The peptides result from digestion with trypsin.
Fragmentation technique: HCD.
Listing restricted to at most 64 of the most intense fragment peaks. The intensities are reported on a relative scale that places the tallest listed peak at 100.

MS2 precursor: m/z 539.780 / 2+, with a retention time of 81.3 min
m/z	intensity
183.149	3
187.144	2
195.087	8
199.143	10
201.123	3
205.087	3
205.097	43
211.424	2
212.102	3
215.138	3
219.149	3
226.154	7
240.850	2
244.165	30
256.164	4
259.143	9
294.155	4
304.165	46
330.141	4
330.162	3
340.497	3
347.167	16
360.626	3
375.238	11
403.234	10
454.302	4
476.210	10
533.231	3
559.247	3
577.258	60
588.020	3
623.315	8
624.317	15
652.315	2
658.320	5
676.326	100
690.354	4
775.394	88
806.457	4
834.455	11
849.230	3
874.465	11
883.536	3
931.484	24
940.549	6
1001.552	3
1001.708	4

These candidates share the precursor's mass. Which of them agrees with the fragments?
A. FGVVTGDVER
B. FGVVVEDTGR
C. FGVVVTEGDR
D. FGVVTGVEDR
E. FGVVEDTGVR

Answer C: FGVVVTEGDR.

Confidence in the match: 99%
Annotation: 347.167 y3; 476.210 y4; 577.258 y5; 676.326 y6; 775.394 y7; 874.465 y8; 931.484 y9; 205.097 b2; 304.165 b3; 403.234 b4; 330.141 y3-NH3; 559.247 y5-H2O; 658.320 y6-H2O; 375.238 a4; 199.143 int. VV; 201.123 int. VT; 256.164 int. GVV